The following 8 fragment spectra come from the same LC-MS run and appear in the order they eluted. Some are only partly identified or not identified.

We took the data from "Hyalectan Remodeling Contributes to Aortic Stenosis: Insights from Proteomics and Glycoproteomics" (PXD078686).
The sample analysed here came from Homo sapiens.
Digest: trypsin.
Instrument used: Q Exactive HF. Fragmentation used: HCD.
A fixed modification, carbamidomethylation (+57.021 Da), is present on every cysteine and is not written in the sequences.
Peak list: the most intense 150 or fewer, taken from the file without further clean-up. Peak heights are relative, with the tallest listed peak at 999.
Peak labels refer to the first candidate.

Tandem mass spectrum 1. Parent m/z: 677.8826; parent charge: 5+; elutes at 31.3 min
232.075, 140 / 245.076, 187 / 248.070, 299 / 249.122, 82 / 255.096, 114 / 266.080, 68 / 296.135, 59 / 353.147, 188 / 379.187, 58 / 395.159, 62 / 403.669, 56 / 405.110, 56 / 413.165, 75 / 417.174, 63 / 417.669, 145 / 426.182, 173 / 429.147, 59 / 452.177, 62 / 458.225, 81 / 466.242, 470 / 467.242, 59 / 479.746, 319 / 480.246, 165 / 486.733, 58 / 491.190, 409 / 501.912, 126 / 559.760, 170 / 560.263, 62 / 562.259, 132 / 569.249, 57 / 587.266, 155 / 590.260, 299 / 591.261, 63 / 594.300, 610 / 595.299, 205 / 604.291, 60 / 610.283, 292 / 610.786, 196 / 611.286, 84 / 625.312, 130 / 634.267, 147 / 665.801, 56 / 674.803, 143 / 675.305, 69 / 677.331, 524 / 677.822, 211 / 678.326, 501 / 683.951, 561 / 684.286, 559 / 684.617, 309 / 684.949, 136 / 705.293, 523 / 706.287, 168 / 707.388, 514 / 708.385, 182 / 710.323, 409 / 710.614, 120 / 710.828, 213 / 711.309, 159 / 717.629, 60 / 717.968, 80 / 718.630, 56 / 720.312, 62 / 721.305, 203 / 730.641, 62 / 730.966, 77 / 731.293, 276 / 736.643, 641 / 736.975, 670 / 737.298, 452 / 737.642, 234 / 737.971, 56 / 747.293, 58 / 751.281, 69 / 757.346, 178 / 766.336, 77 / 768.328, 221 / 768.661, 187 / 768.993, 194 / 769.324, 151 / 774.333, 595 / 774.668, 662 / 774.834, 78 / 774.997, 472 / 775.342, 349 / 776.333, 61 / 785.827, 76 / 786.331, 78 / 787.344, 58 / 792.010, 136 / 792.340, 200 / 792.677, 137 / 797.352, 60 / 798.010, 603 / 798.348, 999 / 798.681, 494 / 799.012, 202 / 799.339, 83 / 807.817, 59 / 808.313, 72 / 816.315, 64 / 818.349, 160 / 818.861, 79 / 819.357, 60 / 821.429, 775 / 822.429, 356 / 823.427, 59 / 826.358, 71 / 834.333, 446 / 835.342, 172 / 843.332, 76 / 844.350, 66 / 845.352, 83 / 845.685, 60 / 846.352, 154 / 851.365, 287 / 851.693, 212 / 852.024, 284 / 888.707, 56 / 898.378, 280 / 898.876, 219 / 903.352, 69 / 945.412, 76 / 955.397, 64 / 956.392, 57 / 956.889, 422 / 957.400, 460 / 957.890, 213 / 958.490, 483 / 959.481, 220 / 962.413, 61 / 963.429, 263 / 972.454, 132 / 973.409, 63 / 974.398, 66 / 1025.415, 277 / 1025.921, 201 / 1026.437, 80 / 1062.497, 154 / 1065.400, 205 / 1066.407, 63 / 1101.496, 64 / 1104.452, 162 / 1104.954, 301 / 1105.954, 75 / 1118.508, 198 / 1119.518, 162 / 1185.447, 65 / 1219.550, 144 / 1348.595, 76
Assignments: y4 = 466.242 | y5 +Q = 594.300 | y6 +I = 707.388 | y7 +N = 821.429 | y8 +H = 958.490 | y8++ = 479.746 | y9 +C = 1118.508 | y9++ = 559.760 | y10 +T = 1219.550 | y10++ = 610.283 | y11 +E = 1348.595 | y11++ = 674.803 | y12++ +A = 710.323 | y14++ +SE = 818.349 | y15++ +C = 898.378 | y16++ +N = 955.397 | b2 +SC = 248.070 | b4 +KD = 491.190 | b5 +V = 590.260 | b6 +D = 705.293 | b6++ = 353.147 | b7 +E = 834.333 | b7++ = 417.669 | b9 +CA = 1065.400 | b13++ = 737.298 | y9-NH3 = 1101.496 | y11-H2O++ = 665.801 | y13-NH3++ = 766.336 | b7-H2O = 816.315 | b14-NH3++ = 785.827 | p++++ = 846.352 | int(CA) = 232.075 | int(DE) = 245.076 | int(GTH) = 296.135 | int(DEC) = 405.110 | int(KDVD) = 458.225 | y4 isotope = 467.242 | y8++ isotope = 480.246 | y9++ isotope = 560.263 | b5 isotope = 591.261 | y5 isotope = 595.299 | y10++ isotope = 610.786 | y10++ 2nd isotope = 611.286 | y11++ isotope = 675.305 | y12++ isotope = 710.828 | b14-NH3++ isotope = 786.331 | y7 isotope = 822.429 | y7 2nd isotope = 823.427 | b7 isotope = 835.342 | y15++ isotope = 898.876 | b9 isotope = 1066.407 | y9 isotope = 1119.518
Putative peptide: SCKDVDECALGTHNCSEAETCHNIQGSFR via the M+3 peak, 60%; or SCKDVDECALGTHN[Deamidated]CSEAETCHNIQGSFR via the M+2 peak, 35%
Protein: Fibulin-2 (FBLN2, P98095)

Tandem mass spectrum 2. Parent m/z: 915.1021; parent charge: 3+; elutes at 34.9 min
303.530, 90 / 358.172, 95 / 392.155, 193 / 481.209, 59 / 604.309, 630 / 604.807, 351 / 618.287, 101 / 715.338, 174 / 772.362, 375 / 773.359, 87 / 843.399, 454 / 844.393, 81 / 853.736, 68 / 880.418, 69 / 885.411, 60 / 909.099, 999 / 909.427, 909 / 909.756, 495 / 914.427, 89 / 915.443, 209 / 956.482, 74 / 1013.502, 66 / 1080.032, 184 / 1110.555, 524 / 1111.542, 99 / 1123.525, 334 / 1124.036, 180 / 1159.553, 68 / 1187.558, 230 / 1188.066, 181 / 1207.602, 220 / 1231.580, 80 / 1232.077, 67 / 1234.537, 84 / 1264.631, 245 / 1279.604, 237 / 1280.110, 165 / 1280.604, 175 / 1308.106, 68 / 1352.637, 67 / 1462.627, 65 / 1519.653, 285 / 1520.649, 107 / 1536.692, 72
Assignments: y6 = 618.287 | y7 +P = 715.338 | y7++ = 358.172 | y8 +G = 772.362 | y9 +A = 843.399 | y10 +L = 956.482 | y11 +G = 1013.502 | y12 +P = 1110.555 | y13 +P = 1207.602 | y13++ = 604.309 | y14 +G = 1264.631 | y19++ = 880.418 | y23++ = 1080.032 | y24++ +S = 1123.525 | y26++ +GA = 1187.558 | y28++ +PS = 1279.604 | y29++ +G = 1308.106 | b17 = 1536.692 | b6-NH3 = 481.209 | b14-NH3 = 1234.537 | b16-NH3 = 1462.627 | b17-NH3 = 1519.653 | b20-H2O++ = 885.411 | p-H2O+++ = 909.099 | y13++ isotope = 604.807 | y8 isotope = 773.359 | p-H2O+++ isotope = 909.427 | p-H2O+++ 2nd isotope = 909.756 | y24++ isotope = 1124.036 | y26++ isotope = 1188.066 | y28++ isotope = 1280.110 | y28++ 2nd isotope = 1280.604 | b17-NH3 isotope = 1520.649
Putative peptide: QGPSGASGERGPP[Oxidation]GPMGPPGLAGPP[Oxidation]GESGR, 65%

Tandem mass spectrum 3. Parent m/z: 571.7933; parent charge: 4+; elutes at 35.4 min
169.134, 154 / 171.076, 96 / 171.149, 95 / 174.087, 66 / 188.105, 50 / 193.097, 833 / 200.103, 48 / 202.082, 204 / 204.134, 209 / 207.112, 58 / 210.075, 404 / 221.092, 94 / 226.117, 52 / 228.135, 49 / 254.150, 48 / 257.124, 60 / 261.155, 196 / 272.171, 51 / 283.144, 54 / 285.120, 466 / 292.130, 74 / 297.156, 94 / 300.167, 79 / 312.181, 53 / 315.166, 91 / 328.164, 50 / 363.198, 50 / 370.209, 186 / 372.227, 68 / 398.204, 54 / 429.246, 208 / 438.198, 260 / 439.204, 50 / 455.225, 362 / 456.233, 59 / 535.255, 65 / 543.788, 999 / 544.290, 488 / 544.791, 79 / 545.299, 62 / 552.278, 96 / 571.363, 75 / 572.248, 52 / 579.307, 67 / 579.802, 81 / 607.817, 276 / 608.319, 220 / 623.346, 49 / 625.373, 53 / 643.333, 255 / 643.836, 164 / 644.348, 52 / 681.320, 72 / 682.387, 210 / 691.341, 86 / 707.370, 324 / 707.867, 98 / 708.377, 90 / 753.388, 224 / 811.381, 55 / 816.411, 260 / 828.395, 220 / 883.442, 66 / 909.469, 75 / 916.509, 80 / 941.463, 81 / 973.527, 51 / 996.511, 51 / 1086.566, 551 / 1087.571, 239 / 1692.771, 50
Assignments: y2 +GK = 204.134 | y4 +PA = 372.227 | y5 +G = 429.246 | y7 +PV = 625.373 | y8 +G = 682.387 | y10 +PH = 916.509 | y11 +G = 973.527 | y12 +P[Oxidation] = 1086.566 | y12++ = 543.788 | y13++ +A = 579.307 | y14++ +G = 607.817 | y15++ +A = 643.333 | y17++ +GA = 707.370 | b2 +GY = 221.092 | a2 = 193.097 | int(P[Oxidation]G) = 171.076 | int(GAA) = 200.103 | int(GPA) = 226.117 | int(NI) = 228.135 | int(GPV) = 254.150 | int(GAAG) = 257.124 | int(P[Oxidation]GN) = 285.120 | int(P[Oxidation]GNI) = 398.204 | int(P[Oxidation]GNIG) = 455.225 | int(P[Oxidation]GNIGP) = 552.278 | y12++ isotope = 544.290 | y12++ 2nd isotope = 544.791 | y14++ isotope = 608.319 | y15++ isotope = 643.836 | y17++ isotope = 707.867 | y12 isotope = 1087.571
Putative peptide: GYP[Oxidation]GNIGPVGAAGAP[Oxidation]GPHGPVGPAGK, 65%

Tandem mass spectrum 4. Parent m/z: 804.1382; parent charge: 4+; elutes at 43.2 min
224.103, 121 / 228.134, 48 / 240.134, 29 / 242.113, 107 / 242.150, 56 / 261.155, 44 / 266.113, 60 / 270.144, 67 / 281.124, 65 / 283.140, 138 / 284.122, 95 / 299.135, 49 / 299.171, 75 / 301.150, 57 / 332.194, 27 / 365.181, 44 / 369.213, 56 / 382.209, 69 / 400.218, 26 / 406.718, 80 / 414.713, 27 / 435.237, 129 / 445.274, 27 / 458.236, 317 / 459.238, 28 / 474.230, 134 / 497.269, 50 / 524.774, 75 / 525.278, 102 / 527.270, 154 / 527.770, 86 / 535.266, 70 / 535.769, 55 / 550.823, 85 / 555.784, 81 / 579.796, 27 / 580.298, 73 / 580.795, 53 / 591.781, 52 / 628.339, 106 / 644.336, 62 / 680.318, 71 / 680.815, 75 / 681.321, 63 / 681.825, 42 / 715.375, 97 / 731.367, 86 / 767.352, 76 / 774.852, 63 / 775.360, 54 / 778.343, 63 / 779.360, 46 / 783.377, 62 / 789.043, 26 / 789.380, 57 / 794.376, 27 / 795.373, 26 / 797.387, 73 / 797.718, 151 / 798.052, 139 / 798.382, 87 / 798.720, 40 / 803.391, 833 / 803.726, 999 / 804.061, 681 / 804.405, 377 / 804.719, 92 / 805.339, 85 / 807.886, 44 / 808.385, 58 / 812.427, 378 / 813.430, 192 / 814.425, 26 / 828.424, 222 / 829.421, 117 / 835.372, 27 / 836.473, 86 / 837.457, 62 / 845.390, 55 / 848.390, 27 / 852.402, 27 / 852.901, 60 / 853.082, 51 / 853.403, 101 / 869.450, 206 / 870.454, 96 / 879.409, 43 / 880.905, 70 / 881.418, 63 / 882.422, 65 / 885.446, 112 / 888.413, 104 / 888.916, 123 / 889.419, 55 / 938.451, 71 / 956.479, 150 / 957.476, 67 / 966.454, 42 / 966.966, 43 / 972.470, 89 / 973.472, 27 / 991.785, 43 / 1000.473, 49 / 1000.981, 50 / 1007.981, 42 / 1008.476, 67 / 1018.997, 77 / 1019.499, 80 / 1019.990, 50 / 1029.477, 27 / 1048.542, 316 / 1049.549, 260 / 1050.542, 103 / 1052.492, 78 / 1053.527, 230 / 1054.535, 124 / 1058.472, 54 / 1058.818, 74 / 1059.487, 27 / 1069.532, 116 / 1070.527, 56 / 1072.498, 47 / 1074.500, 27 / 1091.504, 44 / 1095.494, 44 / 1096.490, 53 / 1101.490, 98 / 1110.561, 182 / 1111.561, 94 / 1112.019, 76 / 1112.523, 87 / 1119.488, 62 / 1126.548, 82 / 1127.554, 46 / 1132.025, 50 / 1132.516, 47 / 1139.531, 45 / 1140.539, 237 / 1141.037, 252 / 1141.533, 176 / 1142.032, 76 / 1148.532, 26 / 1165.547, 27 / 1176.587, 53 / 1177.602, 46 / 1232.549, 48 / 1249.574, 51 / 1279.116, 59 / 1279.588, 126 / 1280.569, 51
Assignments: y4 = 458.236 | y6 +GL = 628.339 | y7 +S = 715.375 | y8 +P = 812.427 | y8++ = 406.718 | y9 +G = 869.450 | y10 +S = 956.479 | y11 +P = 1053.527 | y11++ = 527.270 | y12 +G = 1110.561 | y12++ = 555.784 | y32+++ = 972.470 | b3 +GPS = 242.113 | b4 +G = 299.135 | b17++ = 774.852 | b19++ +VG = 852.901 | b20++ +A = 888.413 | b22++ +VG = 966.454 | b24++ +TA = 1052.492 | y10-H2O = 938.451 | b3-H2O = 224.103 | b4-H2O = 281.124 | b20-H2O++ = 879.409 | b23-H2O++ = 1007.981 | b23-NH3++ = 1008.476 | b25-NH3++ = 1072.498 | int(VGA) = 228.134 | int(P[Oxidation]GV) = 270.144 | int(GP[Oxidation]P[Oxidation]) = 284.122 | int(P[Oxidation]GVV) = 369.213 | int(P[Oxidation]GVVGA) = 497.269 | y4 isotope = 459.238 | y11++ isotope = 527.770 | b17++ isotope = 775.360 | y8 isotope = 813.430 | b19++ isotope = 853.403 | y9 isotope = 870.454 | b20++ isotope = 888.916 | b20++ 2nd isotope = 889.419 | y10 isotope = 957.476 | y11 isotope = 1054.535 | y12 isotope = 1111.561
Putative peptide: GPSGP[Oxidation]P[Oxidation]GPDGNKGEP[Oxidation]GVVGAVGTAGPSGPSGLPGER, 15%; or GPSGPP[Oxidation]GP[Oxidation]DGNKGEP[Oxidation]GVVGAVGTAGPSGPSGLPGER, 15%

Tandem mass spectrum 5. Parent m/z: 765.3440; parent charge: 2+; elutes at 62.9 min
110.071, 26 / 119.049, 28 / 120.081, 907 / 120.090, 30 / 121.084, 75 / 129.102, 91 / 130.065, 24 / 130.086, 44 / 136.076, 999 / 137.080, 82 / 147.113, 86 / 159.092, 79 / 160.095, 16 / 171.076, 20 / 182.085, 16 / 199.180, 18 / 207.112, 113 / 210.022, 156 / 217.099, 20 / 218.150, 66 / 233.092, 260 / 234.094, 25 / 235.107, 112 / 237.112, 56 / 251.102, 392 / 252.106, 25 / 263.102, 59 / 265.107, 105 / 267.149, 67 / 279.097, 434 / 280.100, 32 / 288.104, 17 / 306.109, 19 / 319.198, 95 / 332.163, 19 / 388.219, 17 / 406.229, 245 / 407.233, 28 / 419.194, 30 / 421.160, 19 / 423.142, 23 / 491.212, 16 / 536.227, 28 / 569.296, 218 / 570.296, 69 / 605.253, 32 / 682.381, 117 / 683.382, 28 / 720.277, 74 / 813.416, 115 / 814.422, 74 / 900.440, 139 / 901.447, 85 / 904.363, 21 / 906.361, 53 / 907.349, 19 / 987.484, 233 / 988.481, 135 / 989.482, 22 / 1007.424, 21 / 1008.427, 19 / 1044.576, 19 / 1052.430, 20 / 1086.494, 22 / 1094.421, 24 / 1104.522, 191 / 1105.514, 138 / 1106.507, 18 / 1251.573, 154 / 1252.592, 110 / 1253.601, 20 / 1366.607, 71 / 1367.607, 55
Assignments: y1 +K = 147.113 | y2 +A = 218.150 | y3 +T = 319.198 | y4 +S = 406.229 | y5 +Y = 569.296 | y6 +L = 682.381 | y7 +M = 813.416 | y8 +S = 900.440 | y9 +S = 987.484 | b2 +YD = 279.097 | y1-H2O = 129.102 | y1-NH3 = 130.086 | y4-H2O = 388.219 | a2 = 251.102 | int(DF-CO) = 235.107 | int(DF) = 263.102 | int(SSM-H2O) = 288.104 | int(SSM) = 306.109 | int(SML) = 332.163 | int(SSML) = 419.194 | Imm-F = 120.081 | Imm-Y = 136.076 | Imm-F isotope = 121.084 | Imm-Y isotope = 137.080 | a2 isotope = 252.106 | b2 isotope = 280.100 | y4 isotope = 407.233 | y5 isotope = 570.296 | y6 isotope = 683.382 | y7 isotope = 814.422 | y8 isotope = 901.447 | y9 isotope = 988.481 | y9 2nd isotope = 989.482
Putative peptide: YDFN[Deamidated]SSMLYSTAK via the M+2 peak, 50%; or YDFNSSMLYSTAK via the M+3 peak, 35%
Protein: Apolipoprotein B-100 (APOB, P04114)

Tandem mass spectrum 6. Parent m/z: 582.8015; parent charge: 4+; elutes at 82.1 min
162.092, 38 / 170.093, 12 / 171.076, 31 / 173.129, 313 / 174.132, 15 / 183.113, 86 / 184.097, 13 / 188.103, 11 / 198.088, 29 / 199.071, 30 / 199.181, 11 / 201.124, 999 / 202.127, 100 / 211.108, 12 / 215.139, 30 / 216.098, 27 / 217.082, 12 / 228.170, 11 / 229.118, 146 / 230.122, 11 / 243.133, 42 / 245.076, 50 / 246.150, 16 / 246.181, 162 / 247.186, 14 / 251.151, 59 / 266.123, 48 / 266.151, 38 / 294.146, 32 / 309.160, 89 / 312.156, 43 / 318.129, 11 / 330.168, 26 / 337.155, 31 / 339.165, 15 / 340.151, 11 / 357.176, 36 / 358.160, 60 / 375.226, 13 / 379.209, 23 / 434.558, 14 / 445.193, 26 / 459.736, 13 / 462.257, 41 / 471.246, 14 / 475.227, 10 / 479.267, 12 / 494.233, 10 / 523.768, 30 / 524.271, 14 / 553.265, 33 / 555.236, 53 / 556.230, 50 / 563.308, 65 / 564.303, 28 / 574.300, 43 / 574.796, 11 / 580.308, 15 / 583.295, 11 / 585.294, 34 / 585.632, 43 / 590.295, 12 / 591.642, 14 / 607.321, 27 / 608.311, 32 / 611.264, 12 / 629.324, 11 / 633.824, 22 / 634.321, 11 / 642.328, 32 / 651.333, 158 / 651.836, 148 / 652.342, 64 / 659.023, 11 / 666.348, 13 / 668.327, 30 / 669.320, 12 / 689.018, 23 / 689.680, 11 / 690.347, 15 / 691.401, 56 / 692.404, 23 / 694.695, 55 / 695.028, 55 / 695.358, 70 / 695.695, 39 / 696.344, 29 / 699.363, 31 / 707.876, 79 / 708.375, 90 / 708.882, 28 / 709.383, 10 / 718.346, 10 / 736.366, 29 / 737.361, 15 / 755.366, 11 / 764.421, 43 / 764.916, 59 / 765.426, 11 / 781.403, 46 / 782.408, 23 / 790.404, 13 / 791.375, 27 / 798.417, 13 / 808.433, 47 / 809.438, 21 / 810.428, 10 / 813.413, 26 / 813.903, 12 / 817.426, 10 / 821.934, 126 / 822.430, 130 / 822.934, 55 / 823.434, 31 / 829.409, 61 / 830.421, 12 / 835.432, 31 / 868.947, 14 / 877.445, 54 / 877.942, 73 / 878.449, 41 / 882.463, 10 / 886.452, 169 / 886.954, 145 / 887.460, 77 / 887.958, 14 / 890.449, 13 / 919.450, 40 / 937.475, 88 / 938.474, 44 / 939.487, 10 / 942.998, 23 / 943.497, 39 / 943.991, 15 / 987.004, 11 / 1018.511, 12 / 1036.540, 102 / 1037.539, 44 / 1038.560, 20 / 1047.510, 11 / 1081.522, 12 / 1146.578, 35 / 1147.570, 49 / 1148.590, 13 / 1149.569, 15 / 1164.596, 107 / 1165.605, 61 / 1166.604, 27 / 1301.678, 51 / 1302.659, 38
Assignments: y2 +VK = 246.181 | y3 +E = 375.226 | y4 +S = 462.257 | y5 +T = 563.308 | y6 +K = 691.401 | b2 +DL = 229.118 | b3 +Q = 357.176 | b10 = 1164.596 | b15++ = 882.463 | b17+++ +TS = 651.333 | y2-H2O = 228.170 | b2-H2O = 211.108 | b3-H2O = 339.165 | b3-NH3 = 340.151 | b6-H2O = 668.327 | b6-NH3 = 669.320 | b10-H2O = 1146.578 | b10-NH3 = 1147.570 | b19-H2O++ = 1081.522 | a2 = 201.124 | int(SLE-H2O) = 312.156 | int(TSE) = 318.129 | int(SLE) = 330.168 | int(LED) = 358.160 | int(LHQ) = 379.209 | int(SLED) = 445.193 | int(LEDI) = 471.246 | int(DILH) = 479.267 | a2 isotope = 202.127 | b2 isotope = 230.122 | y2 isotope = 247.186 | y6 isotope = 692.404 | b10 isotope = 1165.605 | b10 2nd isotope = 1166.604
Putative peptide: DLQSLEDILHQVEN[Deamidated]KTSEVK via the M+2 peak, 45%; or DLQ[Deamidated]SLEDILHQVENKTSEVK via the M+2 peak, 20%; or DLQSLEDILHQVENKTSEVK via the M+3 peak, 15%; or DLQSLEDILHQ[Deamidated]VENKTSEVK via the M+2 peak, 10%
Protein: Fibrinogen gamma chain (FGG, P02679)

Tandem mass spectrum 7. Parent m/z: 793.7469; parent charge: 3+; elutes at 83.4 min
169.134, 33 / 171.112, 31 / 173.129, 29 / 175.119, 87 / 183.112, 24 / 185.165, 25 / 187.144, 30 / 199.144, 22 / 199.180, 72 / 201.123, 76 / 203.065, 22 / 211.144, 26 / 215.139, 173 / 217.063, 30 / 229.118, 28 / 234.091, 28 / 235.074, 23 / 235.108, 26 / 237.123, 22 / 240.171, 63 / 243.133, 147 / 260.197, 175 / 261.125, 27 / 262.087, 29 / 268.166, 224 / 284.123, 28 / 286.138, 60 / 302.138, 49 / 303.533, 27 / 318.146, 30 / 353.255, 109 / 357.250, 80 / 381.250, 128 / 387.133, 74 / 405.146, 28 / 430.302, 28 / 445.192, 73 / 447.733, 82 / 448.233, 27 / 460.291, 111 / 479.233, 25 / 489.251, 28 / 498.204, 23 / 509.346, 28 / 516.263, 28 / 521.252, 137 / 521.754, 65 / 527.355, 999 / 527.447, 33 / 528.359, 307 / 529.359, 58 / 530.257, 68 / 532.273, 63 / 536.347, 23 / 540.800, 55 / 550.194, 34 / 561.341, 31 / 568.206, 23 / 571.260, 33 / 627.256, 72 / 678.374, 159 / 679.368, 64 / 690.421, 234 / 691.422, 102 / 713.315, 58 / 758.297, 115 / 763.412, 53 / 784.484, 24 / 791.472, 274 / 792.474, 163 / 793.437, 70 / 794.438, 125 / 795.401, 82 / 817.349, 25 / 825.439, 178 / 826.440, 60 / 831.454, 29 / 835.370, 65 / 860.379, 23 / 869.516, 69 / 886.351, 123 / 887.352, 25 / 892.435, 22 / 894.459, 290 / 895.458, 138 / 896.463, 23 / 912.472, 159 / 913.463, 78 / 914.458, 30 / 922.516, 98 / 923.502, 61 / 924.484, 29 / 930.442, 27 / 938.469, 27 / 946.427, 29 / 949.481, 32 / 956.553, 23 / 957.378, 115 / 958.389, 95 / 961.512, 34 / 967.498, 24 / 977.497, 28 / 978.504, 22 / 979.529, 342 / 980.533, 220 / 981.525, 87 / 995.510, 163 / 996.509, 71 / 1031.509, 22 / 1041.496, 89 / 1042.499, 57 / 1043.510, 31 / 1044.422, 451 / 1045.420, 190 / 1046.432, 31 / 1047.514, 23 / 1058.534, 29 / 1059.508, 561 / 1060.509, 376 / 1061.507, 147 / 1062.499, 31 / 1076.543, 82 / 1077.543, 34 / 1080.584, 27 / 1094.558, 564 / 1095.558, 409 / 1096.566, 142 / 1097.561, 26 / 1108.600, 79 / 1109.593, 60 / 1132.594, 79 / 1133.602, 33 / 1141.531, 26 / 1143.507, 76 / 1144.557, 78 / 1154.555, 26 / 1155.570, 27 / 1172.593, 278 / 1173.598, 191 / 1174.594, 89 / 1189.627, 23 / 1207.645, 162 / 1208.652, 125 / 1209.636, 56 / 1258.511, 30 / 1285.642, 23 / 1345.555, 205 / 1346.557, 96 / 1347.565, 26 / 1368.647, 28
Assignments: y2 +IK = 260.197 | y3++ +I = 187.144 | y4 +G = 430.302 | y5 +P = 527.355 | y6 +Y = 690.421 | y7 +T = 791.472 | y8 +M = 922.516 | y9 +G = 979.529 | y10 +D = 1094.558 | y11 +I = 1207.645 | b4 = 460.291 | b5 +T = 561.341 | b19++ = 1059.508 | y9-H2O = 961.512 | y10-H2O = 1076.543 | y11-H2O = 1189.627 | b2-NH3 = 183.112 | int(PGI) = 268.166 | int(IDG) = 286.138 | int(YPG) = 318.146 | int(PGII) = 381.250 | int(DGMT) = 405.146 | y5 isotope = 528.359 | y5 2nd isotope = 529.359 | y6 isotope = 691.422 | y7 isotope = 792.474 | y9 isotope = 980.533 | y10-H2O isotope = 1077.543 | y10 isotope = 1095.558 | y10 2nd isotope = 1096.566 | y10 3rd isotope = 1097.561 | y11 isotope = 1208.652
Putative peptide: KAFITN[Deamidated]FSM[Oxidation]IIDGMTYPGIIK via the M+2 peak, 75%; or KAFITNFSM[Oxidation]IIDGMTYPGIIK via the M+3 peak, 15%
Protein: Inter-alpha-trypsin inhibitor heavy chain H4 (ITIH4, Q14624)

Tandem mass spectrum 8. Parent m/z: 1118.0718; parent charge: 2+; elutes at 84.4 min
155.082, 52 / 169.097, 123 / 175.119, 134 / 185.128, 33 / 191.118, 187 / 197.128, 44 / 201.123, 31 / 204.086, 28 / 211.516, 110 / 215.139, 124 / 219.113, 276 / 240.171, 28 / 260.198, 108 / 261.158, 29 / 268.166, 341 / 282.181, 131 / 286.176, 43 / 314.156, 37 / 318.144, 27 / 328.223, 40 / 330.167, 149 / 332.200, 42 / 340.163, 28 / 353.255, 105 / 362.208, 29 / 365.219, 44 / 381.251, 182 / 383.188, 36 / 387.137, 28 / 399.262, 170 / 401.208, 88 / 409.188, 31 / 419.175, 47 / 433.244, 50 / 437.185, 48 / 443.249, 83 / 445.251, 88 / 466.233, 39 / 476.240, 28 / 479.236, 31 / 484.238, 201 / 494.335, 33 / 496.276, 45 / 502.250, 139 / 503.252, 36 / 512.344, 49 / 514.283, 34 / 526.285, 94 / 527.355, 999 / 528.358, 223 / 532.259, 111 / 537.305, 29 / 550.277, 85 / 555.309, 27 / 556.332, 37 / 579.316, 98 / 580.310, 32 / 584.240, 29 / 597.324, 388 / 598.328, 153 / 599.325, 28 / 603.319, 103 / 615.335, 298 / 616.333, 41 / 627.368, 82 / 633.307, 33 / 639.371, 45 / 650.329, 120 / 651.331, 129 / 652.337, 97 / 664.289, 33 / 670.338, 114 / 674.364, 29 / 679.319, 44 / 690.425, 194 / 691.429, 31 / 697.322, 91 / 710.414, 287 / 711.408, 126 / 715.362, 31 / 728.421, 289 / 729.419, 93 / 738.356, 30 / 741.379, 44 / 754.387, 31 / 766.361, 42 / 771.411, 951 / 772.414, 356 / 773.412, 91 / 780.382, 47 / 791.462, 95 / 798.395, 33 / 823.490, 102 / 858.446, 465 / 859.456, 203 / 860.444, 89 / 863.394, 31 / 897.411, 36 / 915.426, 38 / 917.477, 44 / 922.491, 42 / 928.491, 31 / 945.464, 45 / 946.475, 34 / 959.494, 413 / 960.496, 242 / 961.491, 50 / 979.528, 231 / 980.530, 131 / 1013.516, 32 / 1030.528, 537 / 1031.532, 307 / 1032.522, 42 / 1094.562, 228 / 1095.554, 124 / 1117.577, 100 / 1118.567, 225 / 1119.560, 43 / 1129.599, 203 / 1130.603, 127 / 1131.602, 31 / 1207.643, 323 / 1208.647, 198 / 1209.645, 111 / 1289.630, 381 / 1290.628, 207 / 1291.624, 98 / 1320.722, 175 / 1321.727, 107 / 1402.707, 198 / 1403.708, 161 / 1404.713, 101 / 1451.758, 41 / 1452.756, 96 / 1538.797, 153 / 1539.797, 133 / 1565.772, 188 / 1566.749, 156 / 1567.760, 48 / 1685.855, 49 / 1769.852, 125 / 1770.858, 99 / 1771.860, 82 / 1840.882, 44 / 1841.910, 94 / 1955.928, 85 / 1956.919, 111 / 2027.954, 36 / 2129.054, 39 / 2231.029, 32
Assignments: y2 +IK = 260.198 | y5 +PGI = 527.355 | y6 +Y = 690.425 | y7 +T = 791.462 | y8 +M = 922.491 | y9 +G = 979.528 | y10 +D = 1094.562 | y11 +I = 1207.643 | y12 +I = 1320.722 | y13 +M = 1451.758 | y14 +S = 1538.797 | y15 +F = 1685.855 | b2 +AF = 219.113 | b3 +I = 332.200 | b4 +T = 433.244 | b18-H2O = 1955.928 | b18-NH3 = 1956.919 | a2 = 191.118 | int(PGI) = 268.166 | int(YPG) = 318.144 | int(ITN[Deamidated]) = 330.167 | int(FIT) = 362.208 | int(PGII) = 381.251 | int(SMII) = 445.251 | y5 isotope = 528.358 | y6 isotope = 691.429 | y9 isotope = 980.530 | y11 isotope = 1208.647 | y11 2nd isotope = 1209.645 | y12 isotope = 1321.727 | y13 isotope = 1452.756 | y14 isotope = 1539.797
Putative peptide: AFITN[Deamidated]FSMIIDGMTYPGIIK via the M+2 peak, 80%; or AFITNFSMIIDGMTYPGIIK via the M+3 peak, 5%
Protein: Inter-alpha-trypsin inhibitor heavy chain H4 (ITIH4, Q14624)